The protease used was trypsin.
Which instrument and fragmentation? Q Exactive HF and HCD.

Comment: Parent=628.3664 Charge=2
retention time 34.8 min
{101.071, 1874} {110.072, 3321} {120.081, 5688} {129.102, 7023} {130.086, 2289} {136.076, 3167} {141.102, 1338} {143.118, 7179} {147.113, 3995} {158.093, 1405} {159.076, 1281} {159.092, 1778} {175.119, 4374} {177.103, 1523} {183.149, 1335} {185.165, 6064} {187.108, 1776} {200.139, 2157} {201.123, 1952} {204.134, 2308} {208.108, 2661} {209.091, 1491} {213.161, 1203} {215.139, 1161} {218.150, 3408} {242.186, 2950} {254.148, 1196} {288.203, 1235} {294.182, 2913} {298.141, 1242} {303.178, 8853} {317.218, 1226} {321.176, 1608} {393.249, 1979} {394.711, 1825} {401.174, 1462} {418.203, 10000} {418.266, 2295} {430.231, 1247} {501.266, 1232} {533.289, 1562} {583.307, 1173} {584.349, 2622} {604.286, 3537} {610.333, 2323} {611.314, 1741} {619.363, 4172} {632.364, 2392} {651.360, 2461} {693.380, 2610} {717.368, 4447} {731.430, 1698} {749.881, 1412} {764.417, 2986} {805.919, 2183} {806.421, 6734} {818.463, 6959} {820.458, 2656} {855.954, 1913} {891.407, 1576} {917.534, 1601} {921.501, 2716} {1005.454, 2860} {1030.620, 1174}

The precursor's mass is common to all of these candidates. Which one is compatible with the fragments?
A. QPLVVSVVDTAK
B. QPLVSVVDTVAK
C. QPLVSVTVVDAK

Pick B, QPLVSVVDTVAK. How many b and y ions match? 7 for A, 10 for B and 7 for C.

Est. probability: 99%
Assigned peaks: a1 at 101.07; y1-H2O at 129.10; y1-NH3 at 130.09; y1 at 147.11; y2-H2O at 200.14; y2-NH3 at 201.12; b2-H2O at 208.11; b2-NH3 at 209.09; y2 at 218.15; y3 at 317.22; y4 at 418.27; y5 at 533.29; p-H2O^2+ at 619.36; y6 at 632.36; y7 at 731.43; y8 at 818.46; b8-H2O at 820.46; y9 at 917.53; b9-H2O at 921.50; y10 at 1030.62